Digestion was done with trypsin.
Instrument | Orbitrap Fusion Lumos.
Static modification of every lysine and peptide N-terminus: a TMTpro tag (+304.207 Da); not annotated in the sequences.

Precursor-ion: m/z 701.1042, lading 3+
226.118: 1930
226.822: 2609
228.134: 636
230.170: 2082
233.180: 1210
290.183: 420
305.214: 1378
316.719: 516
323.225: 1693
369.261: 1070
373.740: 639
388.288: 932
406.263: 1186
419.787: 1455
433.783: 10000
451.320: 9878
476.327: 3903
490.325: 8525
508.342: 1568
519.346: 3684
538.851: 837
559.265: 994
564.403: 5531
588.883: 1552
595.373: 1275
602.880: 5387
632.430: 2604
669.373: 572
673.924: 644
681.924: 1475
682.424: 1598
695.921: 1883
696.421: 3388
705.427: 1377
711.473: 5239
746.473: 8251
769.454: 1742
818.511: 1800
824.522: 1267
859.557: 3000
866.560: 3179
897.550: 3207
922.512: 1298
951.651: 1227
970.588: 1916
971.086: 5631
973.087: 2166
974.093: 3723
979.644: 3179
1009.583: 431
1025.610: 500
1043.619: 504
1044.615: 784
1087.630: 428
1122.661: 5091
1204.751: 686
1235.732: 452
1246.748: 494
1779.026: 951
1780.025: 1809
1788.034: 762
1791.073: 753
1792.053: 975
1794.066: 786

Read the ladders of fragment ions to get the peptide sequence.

Precursor at m/z 701.1042 and 3+, hence neutral mass 2100.291 Da.

y series read C-terminus first; origin at water plus a proton (19.018):
y1 451.320: +432.302 = K(+304.21)
y2 564.403: +113.083 = L/I
y3 711.473: +147.070 = F
y4 897.550: +186.077 = W
y5 1025.610: +128.060 = Q
y6 1122.661: +97.051 = P
What remains between the final y ion and the whole peptide (MH+)? 978.64 = a gap, not read here

b series, read from the N-terminus, beginning at a proton (1.007):
b2 866.560: +865.553 = maybe E + K(+304.21), after taking off the terminal +304.21; order not shown
b3 979.644: +113.084 = L/I
b5 1204.751: +225.107 = maybe P + Q; order not shown

The steps fix (865.553 Da)LPQWFLK, where a mass stands for residues that they leave open. Mass does not tell L from I, so L stands for either.

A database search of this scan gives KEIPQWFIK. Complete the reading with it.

(+304.21)-K(+304.21)E accounts for the 865.553 gap (calc. 865.552).
Peptide mass: 2100.292 Da (calculated).

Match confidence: confident, 99%
Marked peaks: y1 = 451.320 | y2 = 564.403 | y3 = 711.473 | y4 = 897.550 | y5 = 1025.610 | y6 = 1122.661 | b1 2+ = 369.261 | b2 = 866.560 | b2 2+ = 433.783 | b3 = 979.644 | b3 2+ = 490.325 | b4 2+ = 538.851 | b5 = 1204.751 | b5 2+ = 602.880 | b6 2+ = 695.921 | b7 2+ = 769.454 | a3 = 951.651 | int(PQ) = 226.118 | int(PQWF) = 559.265 | intact tag = 305.214